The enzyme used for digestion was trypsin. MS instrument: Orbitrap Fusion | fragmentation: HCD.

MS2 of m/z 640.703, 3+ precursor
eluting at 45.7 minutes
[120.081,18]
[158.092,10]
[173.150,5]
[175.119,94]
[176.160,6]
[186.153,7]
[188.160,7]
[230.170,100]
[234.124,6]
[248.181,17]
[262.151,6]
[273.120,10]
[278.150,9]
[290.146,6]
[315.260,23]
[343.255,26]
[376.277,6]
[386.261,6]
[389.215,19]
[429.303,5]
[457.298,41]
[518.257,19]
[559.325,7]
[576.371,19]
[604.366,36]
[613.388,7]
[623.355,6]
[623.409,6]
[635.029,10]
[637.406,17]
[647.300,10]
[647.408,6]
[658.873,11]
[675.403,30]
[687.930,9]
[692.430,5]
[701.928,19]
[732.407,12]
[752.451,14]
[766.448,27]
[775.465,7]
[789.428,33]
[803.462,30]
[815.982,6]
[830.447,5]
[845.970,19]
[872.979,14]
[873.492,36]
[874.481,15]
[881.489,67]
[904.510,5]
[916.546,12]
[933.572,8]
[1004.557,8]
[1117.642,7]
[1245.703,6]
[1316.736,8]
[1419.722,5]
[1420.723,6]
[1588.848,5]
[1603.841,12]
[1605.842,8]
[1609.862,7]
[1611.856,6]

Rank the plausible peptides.
(+229.16)-LNFAQLK(+229.16)EEVDR
Confidence in the match: 99%

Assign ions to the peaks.
m/z 120.081: imm F
m/z 158.092: y1-NH3
m/z 175.119: y1
m/z 230.170: intact tag
m/z 273.120: y2-NH3
m/z 290.146: y2
m/z 315.260: a1
m/z 343.255: b1
m/z 389.215: y3
m/z 429.303: a2
m/z 457.298: b2
m/z 518.257: y4
m/z 559.325: y7^2
m/z 576.371: a3
m/z 604.366: b3
m/z 623.355: y8^2
m/z 635.029: precursor-NH3^3
m/z 637.406: b7^2
m/z 647.300: y5
m/z 647.408: a4
m/z 658.873: y9^2
m/z 675.403: b4
m/z 701.928: b8^2
m/z 732.407: y10^2
m/z 766.448: b9^2
m/z 775.465: a5
m/z 789.428: y11^2
m/z 803.462: b5
m/z 815.982: b10^2
m/z 873.492: b11^2
m/z 916.546: b6
m/z 1004.557: y6
m/z 1117.642: y7
m/z 1245.703: y8
m/z 1316.736: y9

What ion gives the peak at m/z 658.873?
m/z 658.873 is identified as y9^2, representing the last 9 residues (AQLKEEVDR), charge 2+.